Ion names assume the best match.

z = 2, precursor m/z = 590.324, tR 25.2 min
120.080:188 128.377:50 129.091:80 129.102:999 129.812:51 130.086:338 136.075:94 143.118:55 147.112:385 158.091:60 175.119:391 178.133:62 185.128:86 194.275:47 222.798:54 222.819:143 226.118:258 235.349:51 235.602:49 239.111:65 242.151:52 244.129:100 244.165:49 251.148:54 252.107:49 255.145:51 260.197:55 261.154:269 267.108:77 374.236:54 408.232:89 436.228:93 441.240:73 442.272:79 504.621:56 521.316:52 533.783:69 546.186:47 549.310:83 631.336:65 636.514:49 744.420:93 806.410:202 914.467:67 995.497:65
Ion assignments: [(147.112, "y1"), (261.154, "y2"), (374.236, "y3"), (631.336, "y5"), (744.420, "y6"), (441.240, "y7^2"), (533.783, "y9^2"), (185.128, "b2"), (436.228, "b4"), (549.310, "b5"), (806.410, "b7"), (129.102, "y1-H2O"), (130.086, "y1-NH3"), (244.129, "y2-NH3"), (408.232, "a4"), (521.316, "a5")]
Proposed peptide: IANHLQELNK
How sure: 0.99
Also possible: nothing close
Mods: none
Intensity explained: 56%
Bond coverage: 8 of 9

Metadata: The sample originates from Mus musculus. Sample details: material: male germ cells; fraction: fraction 2. Proteins were cut into peptides with trypsin. Acquisition: HCD on Q Exactive HF.